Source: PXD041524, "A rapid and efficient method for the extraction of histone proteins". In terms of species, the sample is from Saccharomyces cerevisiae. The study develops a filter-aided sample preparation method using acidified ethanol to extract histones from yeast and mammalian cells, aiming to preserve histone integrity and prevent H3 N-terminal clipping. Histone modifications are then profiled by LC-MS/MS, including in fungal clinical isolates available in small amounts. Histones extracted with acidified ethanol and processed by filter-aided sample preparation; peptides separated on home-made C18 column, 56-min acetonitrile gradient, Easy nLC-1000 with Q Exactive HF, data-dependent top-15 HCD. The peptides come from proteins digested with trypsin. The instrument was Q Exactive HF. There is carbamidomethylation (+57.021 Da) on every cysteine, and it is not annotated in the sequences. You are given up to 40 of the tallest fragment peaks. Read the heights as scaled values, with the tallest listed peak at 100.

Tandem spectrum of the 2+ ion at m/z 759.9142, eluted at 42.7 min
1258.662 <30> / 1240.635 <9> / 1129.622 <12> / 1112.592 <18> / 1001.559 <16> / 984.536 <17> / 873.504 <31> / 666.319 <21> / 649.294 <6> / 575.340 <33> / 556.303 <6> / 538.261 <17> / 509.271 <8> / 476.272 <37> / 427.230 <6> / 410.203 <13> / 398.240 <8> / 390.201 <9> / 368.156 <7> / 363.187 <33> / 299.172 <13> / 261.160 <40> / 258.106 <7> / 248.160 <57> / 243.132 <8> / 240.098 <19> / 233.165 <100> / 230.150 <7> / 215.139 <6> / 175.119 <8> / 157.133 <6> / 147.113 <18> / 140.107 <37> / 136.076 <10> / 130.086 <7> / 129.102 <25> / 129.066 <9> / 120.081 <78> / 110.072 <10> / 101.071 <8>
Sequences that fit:
1. FLEQQNK(+56.03)VLDTK (probable, 90%)
Mods: propionylation on K7
Molecular formula: C68H111N17O22
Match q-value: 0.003
Neutral mass: 1517.814 Da
Peak assignments: immonium Q at 101.071, immonium F at 120.081, y1-H2O at 129.102, y1-NH3 at 130.086, y1 at 147.113, int. LE-CO at 215.139, y2-H2O at 230.150, a2 at 233.165, int. EQ-H2O at 240.098, int. LE at 243.132, y2 at 248.160, int. EQ at 258.106, b2 at 261.160, int. NK(+56.03) at 299.172, y3 at 363.187, b3 at 390.201, int. NK(+56.03)V at 398.240, int. QNK(+56.03) at 427.230, y4 at 476.272, y9-H2O²⁺ at 556.303, y5 at 575.340, y7 at 873.504, y8-NH3 at 984.536, y8 at 1001.559, y9-NH3 at 1112.592, y9 at 1129.622, y10 at 1258.662